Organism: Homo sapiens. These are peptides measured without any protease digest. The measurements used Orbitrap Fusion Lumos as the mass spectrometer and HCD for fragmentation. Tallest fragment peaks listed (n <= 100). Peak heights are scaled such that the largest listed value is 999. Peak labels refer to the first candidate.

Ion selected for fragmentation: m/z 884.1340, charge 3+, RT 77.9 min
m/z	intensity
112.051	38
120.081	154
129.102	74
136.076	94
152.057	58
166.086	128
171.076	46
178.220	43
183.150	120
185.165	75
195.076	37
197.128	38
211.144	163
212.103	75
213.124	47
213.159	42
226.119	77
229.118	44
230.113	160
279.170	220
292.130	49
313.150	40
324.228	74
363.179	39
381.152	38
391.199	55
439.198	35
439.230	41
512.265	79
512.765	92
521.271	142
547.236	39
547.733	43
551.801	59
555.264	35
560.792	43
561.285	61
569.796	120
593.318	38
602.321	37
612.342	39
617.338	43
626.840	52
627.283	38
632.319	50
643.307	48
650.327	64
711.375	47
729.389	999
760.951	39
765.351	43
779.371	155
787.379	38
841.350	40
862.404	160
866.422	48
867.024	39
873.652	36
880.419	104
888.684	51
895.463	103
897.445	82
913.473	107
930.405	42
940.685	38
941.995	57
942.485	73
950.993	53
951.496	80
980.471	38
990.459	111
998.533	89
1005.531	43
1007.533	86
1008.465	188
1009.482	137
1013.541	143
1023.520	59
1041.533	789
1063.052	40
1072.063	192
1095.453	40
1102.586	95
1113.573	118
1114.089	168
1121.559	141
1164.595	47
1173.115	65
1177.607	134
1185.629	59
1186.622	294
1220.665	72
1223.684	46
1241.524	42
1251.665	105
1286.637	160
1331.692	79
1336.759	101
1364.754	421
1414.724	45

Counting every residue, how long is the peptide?
Number of residues: 24.

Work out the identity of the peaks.
166.086 (y1 +F) | 279.170 (y2 +L) | 1286.637 (y11) | 213.159 (b2 +VL) | 729.389 (b7) | 913.473 (b9 +PS) | 1041.533 (b10 +Q) | 521.271 (b10++) | 569.796 (b11++ +P) | 1251.665 (b12 +L) | 1364.754 (b13 +L) | 950.993 (b18++) | 1007.533 (b19++ +L) | 1072.063 (b20++ +E) | 1186.622 (b22++ +TQ) | 711.375 (b7-H2O) | 895.463 (b9-H2O) | 1023.520 (b10-H2O) | 512.265 (b10-H2O++) | 1121.559 (b11-NH3) | 560.792 (b11-H2O++) | 561.285 (b11-NH3++) | 617.338 (b12-H2O++) | 941.995 (b18-H2O++) | 942.485 (b18-NH3++) | 998.533 (b19-H2O++) | 1063.052 (b20-H2O++) | 1113.573 (b21-H2O++) | 1177.607 (b22-H2O++) | 185.165 (a2) | 1013.541 (a10) | 1336.759 (a13) | 183.150 (int. PL-CO) | 211.144 (int. PL) | 212.103 (int. TQ-H2O) | 226.119 (int. QP) | 230.113 (int. TQ) | 313.150 (int. PSQ) | 324.228 (int. PLL) | 363.179 (int. PQH) | 650.327 (int. PQHSSL) | 120.081 (immonium F) | 512.765 (b10-H2O++ isotope) | 951.496 (b18++ isotope)

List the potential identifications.
  VLTRSGDPSQPLLPQHSSLETQLF 0.99